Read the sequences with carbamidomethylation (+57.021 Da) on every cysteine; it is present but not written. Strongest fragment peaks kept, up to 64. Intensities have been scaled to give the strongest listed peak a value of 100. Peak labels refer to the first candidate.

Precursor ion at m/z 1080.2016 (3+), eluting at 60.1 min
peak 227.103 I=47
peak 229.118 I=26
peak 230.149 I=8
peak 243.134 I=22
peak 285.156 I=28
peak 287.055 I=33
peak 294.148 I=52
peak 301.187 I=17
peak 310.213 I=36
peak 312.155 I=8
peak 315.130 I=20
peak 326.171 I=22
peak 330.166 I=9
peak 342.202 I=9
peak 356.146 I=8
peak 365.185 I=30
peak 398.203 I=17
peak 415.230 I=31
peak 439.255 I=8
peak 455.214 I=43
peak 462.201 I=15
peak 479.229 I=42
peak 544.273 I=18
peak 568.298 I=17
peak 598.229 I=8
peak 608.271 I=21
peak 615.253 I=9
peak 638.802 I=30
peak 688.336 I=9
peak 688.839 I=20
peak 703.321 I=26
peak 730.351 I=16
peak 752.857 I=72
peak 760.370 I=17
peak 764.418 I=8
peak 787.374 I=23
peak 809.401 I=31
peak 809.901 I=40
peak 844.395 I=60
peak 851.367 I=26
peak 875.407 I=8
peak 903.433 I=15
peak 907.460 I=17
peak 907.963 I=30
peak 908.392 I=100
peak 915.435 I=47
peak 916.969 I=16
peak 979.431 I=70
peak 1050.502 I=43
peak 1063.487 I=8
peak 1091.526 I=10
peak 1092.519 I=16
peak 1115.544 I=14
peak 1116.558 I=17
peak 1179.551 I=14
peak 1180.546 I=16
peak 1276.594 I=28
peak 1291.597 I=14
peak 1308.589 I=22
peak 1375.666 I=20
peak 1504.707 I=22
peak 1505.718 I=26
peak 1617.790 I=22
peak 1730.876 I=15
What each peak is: 294.148 = y2 +M(+15.99)K, 365.185 = y3 +A, 479.229 = y4 +N, 608.271 = y5 +E, 851.367 = y7 +GW, 908.392 = y8 +G, 979.431 = y9 +A, 1092.519 = y10 +I, 1179.551 = y11 +S, 1308.589 = y12 +E, 285.156 = b3 +VNA, 903.433 = b8, 1050.502 = b9 +F, 1276.594 = b11 +PE, 638.802 = b11++, 1375.666 = b12 +V, 688.336 = b12++, 1504.707 = b13 +E, 752.857 = b13++, 1617.790 = b14 +L, 809.401 = b14++, 1730.876 = b15 +L, 230.149 = y2-CH4SO, 301.187 = y3-CH4SO, 415.230 = y4-CH4SO, 462.201 = y4-NH3, 544.273 = y5-CH4SO, 730.351 = y6-CH4SO, 787.374 = y7-CH4SO, 844.395 = y8-CH4SO, 915.435 = y9-CH4SO, 1115.544 = y11-CH4SO, 907.460 = b16-H2O++, 227.103 = internal-PE, 229.118 = internal-EV, 243.134 = internal-EL, 312.155 = internal-TVE-H2O, 315.130 = internal-NAE, 326.171 = internal-PEV, 330.166 = internal-TVE, 342.202 = internal-VEL, 455.214 = internal-PEVE, 568.298 = internal-PEVEL, 809.901 = b14++ 13C, 907.963 = b16-H2O++ 13C, 1180.546 = y11 13C, 1505.718 = b13 13C
Leading candidate: VNAEFADRFPEVELLTVESIAGGWENAM(+15.99)K
Chance of being right: 0.99
Monoisotopic mass: 3237.5652 Da
Precursor error: +5.5 ppm
Matched intensity: 83%
Bonds covered: 18 of 28
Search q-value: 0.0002
Measured neutral mass: 3237.583 Da
Stretches of unproven order: V1-A3, E4-R8, P10-E11, T16-V17, G23-W24, M28-K29

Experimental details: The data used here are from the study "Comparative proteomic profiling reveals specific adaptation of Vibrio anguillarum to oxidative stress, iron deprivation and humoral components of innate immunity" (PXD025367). The biological material was derived from Vibrio anguillarum. The protein sample was treated with trypsin for digestion. Data were collected with HCD fragmentation on Q Exactive.